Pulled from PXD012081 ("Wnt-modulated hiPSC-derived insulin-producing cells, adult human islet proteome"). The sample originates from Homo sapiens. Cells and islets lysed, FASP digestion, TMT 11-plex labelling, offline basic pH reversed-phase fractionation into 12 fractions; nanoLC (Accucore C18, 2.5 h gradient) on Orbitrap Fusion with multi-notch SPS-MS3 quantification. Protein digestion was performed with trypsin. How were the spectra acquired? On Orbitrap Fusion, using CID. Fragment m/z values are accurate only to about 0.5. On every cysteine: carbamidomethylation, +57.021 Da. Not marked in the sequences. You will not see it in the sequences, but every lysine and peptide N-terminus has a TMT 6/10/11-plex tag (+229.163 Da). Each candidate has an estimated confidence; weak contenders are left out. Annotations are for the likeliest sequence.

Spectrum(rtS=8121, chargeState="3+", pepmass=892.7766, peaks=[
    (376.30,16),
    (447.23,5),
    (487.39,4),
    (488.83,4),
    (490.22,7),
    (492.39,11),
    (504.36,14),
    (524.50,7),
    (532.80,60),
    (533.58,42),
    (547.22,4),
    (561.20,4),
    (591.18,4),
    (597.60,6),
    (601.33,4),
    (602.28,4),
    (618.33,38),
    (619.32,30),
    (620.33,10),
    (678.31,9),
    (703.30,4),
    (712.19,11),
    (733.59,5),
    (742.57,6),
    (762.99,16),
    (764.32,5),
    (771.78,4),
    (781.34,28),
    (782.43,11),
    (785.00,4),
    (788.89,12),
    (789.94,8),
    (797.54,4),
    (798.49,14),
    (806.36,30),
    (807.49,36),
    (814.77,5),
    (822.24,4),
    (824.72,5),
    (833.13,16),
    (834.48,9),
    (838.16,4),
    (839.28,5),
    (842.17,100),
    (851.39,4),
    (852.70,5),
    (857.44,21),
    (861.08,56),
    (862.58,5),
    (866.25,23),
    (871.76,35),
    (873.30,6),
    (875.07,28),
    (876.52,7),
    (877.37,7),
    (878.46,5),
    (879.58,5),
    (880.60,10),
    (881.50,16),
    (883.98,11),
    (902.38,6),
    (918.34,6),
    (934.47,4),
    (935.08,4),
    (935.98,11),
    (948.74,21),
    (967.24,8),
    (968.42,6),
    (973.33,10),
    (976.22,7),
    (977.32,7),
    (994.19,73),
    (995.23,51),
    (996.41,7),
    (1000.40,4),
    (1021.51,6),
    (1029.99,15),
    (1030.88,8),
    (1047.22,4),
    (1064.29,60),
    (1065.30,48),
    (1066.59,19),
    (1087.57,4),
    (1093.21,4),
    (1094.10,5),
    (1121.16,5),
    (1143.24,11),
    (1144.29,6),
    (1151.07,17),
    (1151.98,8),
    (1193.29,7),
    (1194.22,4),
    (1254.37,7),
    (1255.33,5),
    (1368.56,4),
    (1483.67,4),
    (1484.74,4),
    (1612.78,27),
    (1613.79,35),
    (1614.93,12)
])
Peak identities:
| m/z | ion |
|---|---|
| 376.30 | y1+ |
| 492.39 | b2+ |
| 504.36 | y2+ |
| 532.80 | y6++ |
| 601.33 | y3-NH3+ |
| 618.33 | y3+ |
| 678.31 | b3+ |
| 712.19 | y9++ |
| 764.32 | y4-NH3+ |
| 781.34 | y4+ |
| 782.43 | y4+ isotope |
| 806.36 | b4+ |
| 842.17 | y11++ |
| 935.98 | y13++ |
| 948.74 | b13++ |
| 994.19 | b6+ |
| 995.23 | b6+ isotope |
| 1029.99 | b14++ |
| 1064.29 | y6+ |
| 1065.30 | y6+ isotope |
| 1093.21 | y15++ |
| 1151.07 | b16++ |
| 1368.56 | b9+ |
| 1483.67 | b10+ |
| 1484.74 | b10+ isotope |
| 1612.78 | b11+ |
Peptide matches:
  YVWQSTPYNDEPWYNQK (0.99)
Mods: only the fixed ones
Formula: C120[13C]8H176N26[15N]2O35
Precursor mass error: +0.7 ppm
Cleavages seen: 12 of 16
From protein: Phospholipid-transporting ATPase IG (ATP11C, Q8NB49)
Species: Homo sapiens
Order taken from the database: Y1-V2, S5-T6, P7-Y8, P12-W13